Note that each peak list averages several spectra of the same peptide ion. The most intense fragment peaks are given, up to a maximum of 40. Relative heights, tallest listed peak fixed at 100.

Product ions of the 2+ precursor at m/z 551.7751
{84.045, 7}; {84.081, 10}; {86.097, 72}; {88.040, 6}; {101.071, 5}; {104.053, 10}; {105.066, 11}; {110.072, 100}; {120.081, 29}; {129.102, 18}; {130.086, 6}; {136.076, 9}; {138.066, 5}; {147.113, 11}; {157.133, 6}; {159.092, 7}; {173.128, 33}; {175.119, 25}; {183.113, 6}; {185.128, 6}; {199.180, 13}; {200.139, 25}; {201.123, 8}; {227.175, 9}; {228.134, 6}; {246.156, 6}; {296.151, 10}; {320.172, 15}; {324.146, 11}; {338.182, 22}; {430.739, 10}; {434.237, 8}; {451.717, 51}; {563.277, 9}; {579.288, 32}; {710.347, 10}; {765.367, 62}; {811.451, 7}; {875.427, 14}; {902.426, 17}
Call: SIHWFQER
Estimated probability: 99%
Competing matches: none close
Elemental formula: C51H71N15O13
Monoisotopic mass: 1101.5356 Da
Organism: Escherichia coli
Interpreted peaks:
110.072: imm. H
86.097: imm. L/I
765.367: y5
451.717: y6++
173.128: a2
579.288: y4
120.081: imm. F
175.119: y1
338.182: b3
902.426: y6
320.172: b3-H2O
324.146: int(HW)
296.151: int(HW-CO)
201.123: b2
159.092: imm. W
84.045: imm. E-H2O
183.113: b2-H2O
101.071: imm. Q

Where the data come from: The sample comes from Escherichia coli. MS/MS fragmentation: HCD.